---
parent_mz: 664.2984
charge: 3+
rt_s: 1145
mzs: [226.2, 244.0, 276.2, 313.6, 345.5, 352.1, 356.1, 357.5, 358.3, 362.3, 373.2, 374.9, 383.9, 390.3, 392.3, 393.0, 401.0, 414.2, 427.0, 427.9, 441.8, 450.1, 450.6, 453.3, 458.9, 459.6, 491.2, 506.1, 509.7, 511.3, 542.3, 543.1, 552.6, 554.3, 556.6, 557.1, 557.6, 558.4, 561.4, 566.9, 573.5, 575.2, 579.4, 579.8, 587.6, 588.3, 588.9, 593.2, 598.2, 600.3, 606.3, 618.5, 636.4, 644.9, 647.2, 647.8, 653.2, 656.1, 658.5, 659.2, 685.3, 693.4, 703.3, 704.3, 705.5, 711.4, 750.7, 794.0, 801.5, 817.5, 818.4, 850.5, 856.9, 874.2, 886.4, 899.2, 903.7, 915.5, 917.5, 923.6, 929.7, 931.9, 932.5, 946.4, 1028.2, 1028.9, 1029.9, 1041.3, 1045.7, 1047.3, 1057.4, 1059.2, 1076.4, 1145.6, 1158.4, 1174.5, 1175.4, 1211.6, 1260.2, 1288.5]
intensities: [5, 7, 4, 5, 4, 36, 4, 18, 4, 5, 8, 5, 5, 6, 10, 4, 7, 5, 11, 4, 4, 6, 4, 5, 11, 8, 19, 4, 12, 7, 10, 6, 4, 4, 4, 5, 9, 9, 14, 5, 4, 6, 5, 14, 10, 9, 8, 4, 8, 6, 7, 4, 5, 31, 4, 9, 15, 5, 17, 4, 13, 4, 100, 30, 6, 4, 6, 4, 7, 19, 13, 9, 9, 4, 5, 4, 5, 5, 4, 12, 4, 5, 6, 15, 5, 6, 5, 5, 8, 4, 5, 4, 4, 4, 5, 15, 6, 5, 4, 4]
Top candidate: KDLKDNSDEENPDTNEK
Certainty: 99%
Alternative assignments: none
Bond coverage: 11 of 16
Precursor neutral mass: 1989.873 Da
Identified fragments: [(244.0, "b(2)"), (276.2, "y(2)"), (352.1, "y(6) 2+"), (357.5, "b(6) 2+ or b(3)"), (390.3, "y(3)"), (392.3, "b(10) 3+ or b(7)-H2O 2+"), (458.9, "b(8) 2+"), (491.2, "y(4)"), (587.6, "b(10) 2+ or y(10)-NH3 2+"), (600.3, "b(5)"), (606.3, "y(5)"), (644.9, "b(11) 2+"), (658.5, "p-H2O 3+"), (685.3, "y(6)-H2O"), (703.3, "y(6)"), (704.3, "y(6) iso1"), (817.5, "y(7)"), (818.4, "y(7) iso1"), (931.9, "y(16) 2+"), (946.4, "y(8)"), (1174.5, "b(10)"), (1175.4, "b(10) iso1"), (1288.5, "b(11)")]

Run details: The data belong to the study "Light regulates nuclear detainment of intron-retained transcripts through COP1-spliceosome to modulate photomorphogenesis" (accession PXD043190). The sample was sourced from Arabidopsis thaliana. The sample: genotype: DCS5 overexpression (YFP tag); treatment: immunoprecipitation bait DCS5 (YFP tag). The proteins had been digested by trypsin. Spectra were recorded on Orbitrap Fusion using HCD fragmentation. Low-resolution MS/MS; allow 0.5 m/z on fragment masses.